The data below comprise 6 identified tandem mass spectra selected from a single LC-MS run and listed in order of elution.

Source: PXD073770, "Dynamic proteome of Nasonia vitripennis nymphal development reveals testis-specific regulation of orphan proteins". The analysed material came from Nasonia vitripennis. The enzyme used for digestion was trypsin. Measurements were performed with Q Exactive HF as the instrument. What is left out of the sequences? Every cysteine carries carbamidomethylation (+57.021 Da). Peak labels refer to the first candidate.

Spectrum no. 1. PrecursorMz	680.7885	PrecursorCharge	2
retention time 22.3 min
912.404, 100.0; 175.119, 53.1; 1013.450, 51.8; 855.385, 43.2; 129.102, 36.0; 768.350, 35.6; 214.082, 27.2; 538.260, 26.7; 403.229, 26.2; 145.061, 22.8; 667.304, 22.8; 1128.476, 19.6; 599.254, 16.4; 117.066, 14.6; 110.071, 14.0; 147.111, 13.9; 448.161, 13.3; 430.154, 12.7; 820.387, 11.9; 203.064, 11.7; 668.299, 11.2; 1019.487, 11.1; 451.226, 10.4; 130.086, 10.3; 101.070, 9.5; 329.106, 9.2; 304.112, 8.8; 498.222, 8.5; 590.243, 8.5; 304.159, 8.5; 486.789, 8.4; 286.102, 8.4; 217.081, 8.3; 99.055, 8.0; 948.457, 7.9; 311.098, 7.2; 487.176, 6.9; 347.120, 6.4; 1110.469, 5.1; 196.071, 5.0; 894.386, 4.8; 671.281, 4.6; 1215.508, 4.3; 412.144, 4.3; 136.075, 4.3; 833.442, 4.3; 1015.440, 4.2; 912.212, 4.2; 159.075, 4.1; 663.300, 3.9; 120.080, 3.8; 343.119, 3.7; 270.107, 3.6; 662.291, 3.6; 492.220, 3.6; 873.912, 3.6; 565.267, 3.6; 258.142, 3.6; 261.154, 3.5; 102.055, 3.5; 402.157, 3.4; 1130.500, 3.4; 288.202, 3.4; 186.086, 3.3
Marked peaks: 175.119: y_1 | 304.159: y_2 | 451.226: y_3 | 538.260: y_4 | 667.304: y_5 | 768.350: y_6 | 855.385: y_7 | 912.404: y_8 | 1013.450: y_9 | 1128.476: y_10 | 1215.508: y_11 | 145.061: b_2 | 347.120: b_4 | 448.161: b_5 | 894.386: y_8-H2O | 498.222: y_9-H2O 2+ | 1110.469: y_10-H2O | 599.254: y_11-H2O 2+ | 214.082: b_3-H2O | 329.106: b_4-H2O | 430.154: b_5-H2O | 487.176: b_6-H2O | 117.066: a_2 | 671.281: precursor-H2O 2+ | 159.075: int. TG | 203.064: int. SD | 217.081: int. DT | 286.102: int. SDT-H2O | 304.112: int. SDT | 102.055: immonium E | 120.080: immonium F
Top hit: GSSDTGSTESFER picked at isotope +1 (99%)

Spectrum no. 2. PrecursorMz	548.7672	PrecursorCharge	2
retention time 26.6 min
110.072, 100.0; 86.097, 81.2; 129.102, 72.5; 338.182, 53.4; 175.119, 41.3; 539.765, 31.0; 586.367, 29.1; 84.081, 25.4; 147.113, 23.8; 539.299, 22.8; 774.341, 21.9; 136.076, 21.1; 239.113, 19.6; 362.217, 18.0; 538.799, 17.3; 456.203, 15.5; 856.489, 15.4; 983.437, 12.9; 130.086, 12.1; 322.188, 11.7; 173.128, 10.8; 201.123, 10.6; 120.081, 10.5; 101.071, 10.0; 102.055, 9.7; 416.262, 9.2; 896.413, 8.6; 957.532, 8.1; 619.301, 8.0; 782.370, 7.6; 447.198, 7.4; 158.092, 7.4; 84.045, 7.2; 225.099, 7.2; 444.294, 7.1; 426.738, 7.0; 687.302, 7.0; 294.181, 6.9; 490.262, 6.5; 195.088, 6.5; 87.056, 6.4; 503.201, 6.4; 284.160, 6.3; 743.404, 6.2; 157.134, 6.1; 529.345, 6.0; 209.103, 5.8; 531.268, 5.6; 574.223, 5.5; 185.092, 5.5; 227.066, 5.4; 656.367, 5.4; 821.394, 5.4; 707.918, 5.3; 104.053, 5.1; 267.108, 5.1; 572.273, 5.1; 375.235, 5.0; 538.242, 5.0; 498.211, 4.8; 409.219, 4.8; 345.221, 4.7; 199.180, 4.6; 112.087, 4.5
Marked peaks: 175.119: y_1 | 338.182: y_2 | 687.302: y_5 | 774.341: y_6 | 456.203: y_7 2+ | 322.188: b_3 | 409.219: b_4 | 158.092: y_1-NH3 | 447.198: y_7-H2O 2+ | 157.134: a_2 | 209.103: int. AH | 225.099: int. HS | 86.097: immonium L/I | 110.072: immonium H | 112.087: immonium R-NH3 | 120.081: immonium F | 136.076: immonium Y
Top hit: LAHSFSDYR picked at isotope +1 (85%); ISNYEDTVR (5%)
More than one peptide fits the precursor and some of the fragments.

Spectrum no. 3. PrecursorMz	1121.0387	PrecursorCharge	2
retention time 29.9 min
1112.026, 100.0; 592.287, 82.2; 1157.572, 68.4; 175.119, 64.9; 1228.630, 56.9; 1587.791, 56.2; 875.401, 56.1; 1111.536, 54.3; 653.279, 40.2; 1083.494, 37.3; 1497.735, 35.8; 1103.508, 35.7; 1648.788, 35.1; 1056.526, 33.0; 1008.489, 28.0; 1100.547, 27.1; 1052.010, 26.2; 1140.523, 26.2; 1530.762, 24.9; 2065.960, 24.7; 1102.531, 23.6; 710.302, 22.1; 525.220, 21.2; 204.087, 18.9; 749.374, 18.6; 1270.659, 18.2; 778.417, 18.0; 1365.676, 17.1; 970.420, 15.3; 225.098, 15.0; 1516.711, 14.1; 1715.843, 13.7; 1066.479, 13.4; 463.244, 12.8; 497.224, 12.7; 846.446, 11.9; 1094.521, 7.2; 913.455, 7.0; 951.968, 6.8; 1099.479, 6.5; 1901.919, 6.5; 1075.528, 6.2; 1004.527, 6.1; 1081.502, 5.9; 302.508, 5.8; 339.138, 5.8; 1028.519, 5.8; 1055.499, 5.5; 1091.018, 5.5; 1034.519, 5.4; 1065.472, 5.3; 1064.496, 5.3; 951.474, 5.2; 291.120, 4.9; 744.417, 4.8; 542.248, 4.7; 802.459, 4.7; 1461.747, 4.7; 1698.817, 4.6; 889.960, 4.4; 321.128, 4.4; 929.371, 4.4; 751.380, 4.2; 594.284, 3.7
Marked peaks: 175.119: y_1 | 463.244: y_3 | 592.287: y_4 | 875.401: y_7 | 1100.547: y_9 | 1157.572: y_10 | 1270.659: y_11 | 1530.762: y_13 | 1587.791: y_14 | 1715.843: y_15 | 1901.919: y_16 | 951.474: y_16 2+ | 1008.489: y_17 2+ | 1052.010: y_18 2+ | 225.098: b_2 | 339.138: b_3 | 525.220: b_4 | 653.279: b_5 | 710.302: b_6 | 970.420: b_8 | 1083.494: b_9 | 542.248: b_9 2+ | 1140.523: b_10 | 1365.676: b_12 | 1648.788: b_15 | 2065.960: b_18 | 1698.817: y_15-NH3 | 321.128: b_3-H2O | 1065.472: b_9-H2O | 1066.479: b_9-NH3 | 1516.711: b_14-NH3 | 497.224: a_4 | 1055.499: a_9 | 1111.536: precursor-H2O 2+ | 1112.026: precursor-NH3 2+ | 951.968: y_16 2+ iso1
Top hit: HSNWQGPYLGPKPADECKR picked at isotope +1 (99%)

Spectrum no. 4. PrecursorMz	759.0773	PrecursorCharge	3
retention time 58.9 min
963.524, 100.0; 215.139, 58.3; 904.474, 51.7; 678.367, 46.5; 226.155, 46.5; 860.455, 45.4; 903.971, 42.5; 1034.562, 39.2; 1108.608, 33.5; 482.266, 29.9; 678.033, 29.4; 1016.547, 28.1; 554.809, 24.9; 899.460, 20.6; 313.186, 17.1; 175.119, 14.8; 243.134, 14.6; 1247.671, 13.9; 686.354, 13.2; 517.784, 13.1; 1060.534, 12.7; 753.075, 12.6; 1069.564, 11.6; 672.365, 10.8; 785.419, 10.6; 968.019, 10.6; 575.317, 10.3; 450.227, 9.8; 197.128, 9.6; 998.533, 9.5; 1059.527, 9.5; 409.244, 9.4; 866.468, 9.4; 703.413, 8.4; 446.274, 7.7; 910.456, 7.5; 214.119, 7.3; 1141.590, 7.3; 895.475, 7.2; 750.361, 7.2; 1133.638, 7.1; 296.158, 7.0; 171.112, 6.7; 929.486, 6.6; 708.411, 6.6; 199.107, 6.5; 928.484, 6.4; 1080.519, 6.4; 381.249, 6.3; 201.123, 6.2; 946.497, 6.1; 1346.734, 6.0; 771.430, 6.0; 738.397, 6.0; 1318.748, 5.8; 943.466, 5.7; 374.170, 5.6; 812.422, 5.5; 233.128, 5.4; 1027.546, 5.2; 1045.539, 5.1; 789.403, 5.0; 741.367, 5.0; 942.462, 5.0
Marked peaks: 175.119: y_1 | 446.274: y_4 | 575.317: y_5 | 703.413: y_6 | 866.468: y_7 | 963.524: y_8 | 482.266: y_8 2+ | 1034.562: y_9 | 517.784: y_9 2+ | 1133.638: y_10 | 1247.671: y_11 | 1346.734: y_12 | 738.397: y_13 2+ | 860.455: y_15 2+ | 903.971: y_16 2+ | 968.019: y_17 2+ | 1016.547: y_18 2+ | 678.033: y_18 3+ | 243.134: b_2 | 928.484: b_8 | 1027.546: b_9 | 1141.590: b_10 | 946.497: y_8-NH3 | 215.139: a_2 | 171.112: int. VA | 214.119: int. VN | 226.155: int. PK | 313.186: int. PKS | 374.170: int. PFE | 686.354: int. PKSPFE | 678.367: y_18 3+ iso1 | 904.474: y_16 2+ iso1 | 929.486: b_8 iso1
Top hit: EIPKSPFEVNVAPYKESAIR picked at isotope +1 (99%)

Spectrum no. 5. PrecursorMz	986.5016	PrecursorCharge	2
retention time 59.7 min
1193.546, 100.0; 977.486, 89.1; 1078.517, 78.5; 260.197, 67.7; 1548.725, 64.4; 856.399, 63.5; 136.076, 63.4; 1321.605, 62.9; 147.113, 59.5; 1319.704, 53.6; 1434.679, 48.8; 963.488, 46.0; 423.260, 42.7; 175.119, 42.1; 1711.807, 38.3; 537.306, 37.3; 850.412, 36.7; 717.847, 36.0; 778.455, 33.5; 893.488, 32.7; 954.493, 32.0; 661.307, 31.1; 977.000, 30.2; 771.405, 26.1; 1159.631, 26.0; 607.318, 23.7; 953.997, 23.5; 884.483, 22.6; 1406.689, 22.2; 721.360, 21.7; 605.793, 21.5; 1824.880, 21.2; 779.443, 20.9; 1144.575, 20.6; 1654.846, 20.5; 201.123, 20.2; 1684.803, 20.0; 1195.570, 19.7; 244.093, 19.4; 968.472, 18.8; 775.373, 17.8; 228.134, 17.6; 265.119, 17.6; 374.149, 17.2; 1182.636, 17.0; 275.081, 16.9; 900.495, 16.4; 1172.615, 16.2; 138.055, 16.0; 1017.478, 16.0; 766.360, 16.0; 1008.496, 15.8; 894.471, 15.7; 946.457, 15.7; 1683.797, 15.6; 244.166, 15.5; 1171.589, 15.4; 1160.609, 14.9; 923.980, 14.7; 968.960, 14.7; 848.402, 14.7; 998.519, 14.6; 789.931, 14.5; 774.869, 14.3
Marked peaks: 147.113: y_1 | 260.197: y_2 | 423.260: y_3 | 537.306: y_4 | 778.455: y_6 | 893.488: y_7 | 1008.496: y_8 | 607.318: b_5 | 721.360: b_6 | 850.412: b_7 | 963.488: b_8 | 1078.517: b_9 | 1193.546: b_10 | 1321.605: b_11 | 661.307: b_11 2+ | 1434.679: b_12 | 717.847: b_12 2+ | 1548.725: b_13 | 774.869: b_13 2+ | 1711.807: b_14 | 856.399: b_14 2+ | 1824.880: b_15 | 946.457: b_8-NH3 | 766.360: b_13-NH3 2+ | 1406.689: a_12 | 1683.797: a_14 | 977.000: precursor-H2O 2+ | 977.486: precursor-NH3 2+ | 201.123: int. VT | 228.134: int. LN | 244.093: int. NE | 136.076: immonium Y | 775.373: b_13 2+ iso1 | 1684.803: a_14 iso1
Top hit: RVTSYNELDDQLNYLK picked at isotope +1 (99%)

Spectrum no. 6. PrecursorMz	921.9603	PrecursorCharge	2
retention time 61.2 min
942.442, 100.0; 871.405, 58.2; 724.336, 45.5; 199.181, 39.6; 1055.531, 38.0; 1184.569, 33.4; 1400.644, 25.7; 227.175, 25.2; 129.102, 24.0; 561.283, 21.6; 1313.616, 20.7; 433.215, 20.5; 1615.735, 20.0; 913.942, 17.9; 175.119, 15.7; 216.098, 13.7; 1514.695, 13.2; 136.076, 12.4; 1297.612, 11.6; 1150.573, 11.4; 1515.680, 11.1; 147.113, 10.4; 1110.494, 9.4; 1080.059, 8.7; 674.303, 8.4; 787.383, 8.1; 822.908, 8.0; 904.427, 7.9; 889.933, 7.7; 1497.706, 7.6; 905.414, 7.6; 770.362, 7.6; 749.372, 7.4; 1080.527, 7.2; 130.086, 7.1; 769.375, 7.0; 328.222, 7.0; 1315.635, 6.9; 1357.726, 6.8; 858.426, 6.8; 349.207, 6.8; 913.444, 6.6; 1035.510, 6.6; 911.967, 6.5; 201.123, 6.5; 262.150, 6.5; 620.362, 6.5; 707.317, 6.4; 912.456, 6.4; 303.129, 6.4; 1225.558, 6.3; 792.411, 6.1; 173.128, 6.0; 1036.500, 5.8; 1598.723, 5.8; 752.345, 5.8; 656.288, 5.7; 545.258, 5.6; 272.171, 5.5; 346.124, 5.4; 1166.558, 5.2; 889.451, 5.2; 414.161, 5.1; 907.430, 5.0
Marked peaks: 175.119: y_1 | 262.150: y_2 | 433.215: y_4 | 724.336: y_6 | 871.405: y_7 | 942.442: y_8 | 1055.531: y_9 | 1184.569: y_10 | 1313.616: y_11 | 1400.644: y_12 | 1514.695: y_13 | 1615.735: y_14 | 227.175: b_2 | 328.222: b_3 | 787.383: b_7 | 707.317: y_6-NH3 | 1166.558: y_10-H2O | 769.375: b_7-H2O | 770.362: b_7-NH3 | 199.181: a_2 | 912.456: precursor-H2O 2+ | 216.098: int. TN | 303.129: int. TNS | 346.124: int. SEE | 136.076: immonium Y
Top hit: LITNSEEIAFYQGNSR picked at isotope +1 (99%)